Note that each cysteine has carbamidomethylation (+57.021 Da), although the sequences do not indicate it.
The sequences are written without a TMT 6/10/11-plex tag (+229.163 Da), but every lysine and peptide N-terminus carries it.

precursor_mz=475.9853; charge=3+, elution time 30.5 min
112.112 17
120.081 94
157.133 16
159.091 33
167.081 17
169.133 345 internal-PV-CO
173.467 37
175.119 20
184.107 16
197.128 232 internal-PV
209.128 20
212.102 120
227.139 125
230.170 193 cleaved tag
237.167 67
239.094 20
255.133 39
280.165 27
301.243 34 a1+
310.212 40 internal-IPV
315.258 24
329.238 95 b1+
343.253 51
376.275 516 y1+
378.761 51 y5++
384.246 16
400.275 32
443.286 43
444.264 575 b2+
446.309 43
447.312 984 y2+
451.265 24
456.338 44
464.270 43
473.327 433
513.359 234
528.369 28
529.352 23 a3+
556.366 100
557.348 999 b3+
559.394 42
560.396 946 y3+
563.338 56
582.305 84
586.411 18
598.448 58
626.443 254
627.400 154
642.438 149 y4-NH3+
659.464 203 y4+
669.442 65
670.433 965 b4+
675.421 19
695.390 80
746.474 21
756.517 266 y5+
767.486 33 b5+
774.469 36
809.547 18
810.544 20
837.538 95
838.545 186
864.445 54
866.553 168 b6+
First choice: VN[Deamidated]LIPVIAK [99%]
Elemental formula: C62[13C]8H122N12[15N]2O16
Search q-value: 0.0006
Order not fixed by the main ion series: none

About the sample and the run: The sample analysed here came from Thermochaetoides thermophila. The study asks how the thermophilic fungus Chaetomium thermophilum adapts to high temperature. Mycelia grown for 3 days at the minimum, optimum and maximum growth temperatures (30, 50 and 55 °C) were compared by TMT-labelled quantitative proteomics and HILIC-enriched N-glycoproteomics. The sample: strain: CGMCC 3.17990; material: mycelium; medium: CCM medium; time: 3 days growth; temperature: 30, 50 and 55 °C mixed in one TMT set; fraction: 18. Protease: trypsin. Acquisition: HCD on Q Exactive Plus.